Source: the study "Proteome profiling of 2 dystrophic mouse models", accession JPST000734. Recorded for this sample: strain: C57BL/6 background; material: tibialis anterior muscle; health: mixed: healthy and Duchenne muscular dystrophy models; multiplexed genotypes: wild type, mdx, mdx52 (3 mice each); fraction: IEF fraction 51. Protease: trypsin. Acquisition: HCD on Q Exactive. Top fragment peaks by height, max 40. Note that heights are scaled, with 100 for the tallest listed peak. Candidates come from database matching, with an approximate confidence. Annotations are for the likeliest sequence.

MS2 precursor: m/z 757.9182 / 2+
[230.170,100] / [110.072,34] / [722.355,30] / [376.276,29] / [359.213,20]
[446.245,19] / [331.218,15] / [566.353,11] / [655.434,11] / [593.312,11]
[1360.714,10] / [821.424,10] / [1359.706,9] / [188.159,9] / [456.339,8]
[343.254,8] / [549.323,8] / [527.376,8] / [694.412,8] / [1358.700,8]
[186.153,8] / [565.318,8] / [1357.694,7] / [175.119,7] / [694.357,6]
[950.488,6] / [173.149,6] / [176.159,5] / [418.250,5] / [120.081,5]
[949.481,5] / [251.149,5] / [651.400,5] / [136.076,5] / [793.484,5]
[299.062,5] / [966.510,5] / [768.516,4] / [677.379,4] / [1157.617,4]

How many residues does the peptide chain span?
8 residues.

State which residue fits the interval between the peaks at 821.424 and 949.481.
Peak-to-peak difference 128.057; matches glutamine (Q), residue mass 128.059.

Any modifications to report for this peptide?
Yes. The peptide carries the following: a TMT 6/10/11-plex tag on the N-terminus, oxidation to kynurenine on W7 and a TMT 6/10/11-plex tag on K8.

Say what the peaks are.
120.081: Imm-F, 230.170: tag ion, 331.218: a1, 359.213: b1, 376.276: y1, 418.250: a2, 446.245: b2, 549.323: y2-NH3, 565.318: a3, 566.353: y2, 593.312: b3, 677.379: y3-NH3, 694.357: a4, 694.412: y3, 722.355: b4, 793.484: y4, 821.424: b5, 949.481: b6, 950.488: b6 isotope

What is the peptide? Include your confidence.
1) [TMT6plex]-ESFEVQW[Trp->Kynurenin]K[TMT6plex] (confidence 0.90)

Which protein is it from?
Titin (Ttn, A2ASS6), residues 14367 to 14374.

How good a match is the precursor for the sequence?
The theoretical value, m/z 757.9164, yields a relative error of +2.4 ppm.

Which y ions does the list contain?
y1, y2, y3 and y4.

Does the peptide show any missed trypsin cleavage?
No, none.